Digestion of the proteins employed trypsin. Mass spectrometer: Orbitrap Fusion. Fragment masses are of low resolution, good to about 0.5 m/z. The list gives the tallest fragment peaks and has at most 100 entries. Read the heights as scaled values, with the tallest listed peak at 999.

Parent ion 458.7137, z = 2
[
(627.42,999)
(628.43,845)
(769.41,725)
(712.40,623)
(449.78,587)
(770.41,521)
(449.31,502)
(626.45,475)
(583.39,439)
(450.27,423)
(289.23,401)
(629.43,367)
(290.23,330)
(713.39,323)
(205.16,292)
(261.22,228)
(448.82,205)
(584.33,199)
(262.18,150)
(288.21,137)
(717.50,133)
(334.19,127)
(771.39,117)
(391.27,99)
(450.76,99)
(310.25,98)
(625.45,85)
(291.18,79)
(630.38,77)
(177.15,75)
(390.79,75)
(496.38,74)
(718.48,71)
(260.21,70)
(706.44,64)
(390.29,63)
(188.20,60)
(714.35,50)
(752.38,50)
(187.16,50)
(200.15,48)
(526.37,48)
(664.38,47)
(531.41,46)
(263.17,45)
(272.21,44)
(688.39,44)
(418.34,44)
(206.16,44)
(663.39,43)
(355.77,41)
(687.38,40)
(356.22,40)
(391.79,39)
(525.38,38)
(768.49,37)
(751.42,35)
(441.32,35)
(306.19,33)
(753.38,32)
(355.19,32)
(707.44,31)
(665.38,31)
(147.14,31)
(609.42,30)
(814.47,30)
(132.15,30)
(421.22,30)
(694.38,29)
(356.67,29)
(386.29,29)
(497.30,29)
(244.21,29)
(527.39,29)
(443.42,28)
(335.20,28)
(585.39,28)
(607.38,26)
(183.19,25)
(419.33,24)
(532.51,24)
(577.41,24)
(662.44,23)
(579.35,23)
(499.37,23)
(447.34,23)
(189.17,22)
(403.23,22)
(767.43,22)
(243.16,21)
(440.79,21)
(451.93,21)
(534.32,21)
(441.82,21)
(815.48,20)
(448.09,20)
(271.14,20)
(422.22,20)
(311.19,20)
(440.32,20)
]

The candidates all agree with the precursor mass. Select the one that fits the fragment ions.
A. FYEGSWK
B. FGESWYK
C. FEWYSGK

Best fit: B
How many b and y ions match? 7 for A, 12 for B and 6 for C.

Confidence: firm, 99%
Explained peaks: 147.14 y1, 177.15 a2, 187.16 b2-H2O, 205.16 b2, 306.19 a3, 310.25 y2, 334.19 b3, 403.23 b4-H2O, 421.22 b4, 449.78 p-H2O++, 496.38 y3, 497.30 y3 isotope, 583.39 y4, 584.33 y4 isotope, 607.38 b5, 694.38 y5-H2O, 712.40 y5, 713.39 y5 isotope, 751.42 y6-H2O, 769.41 y6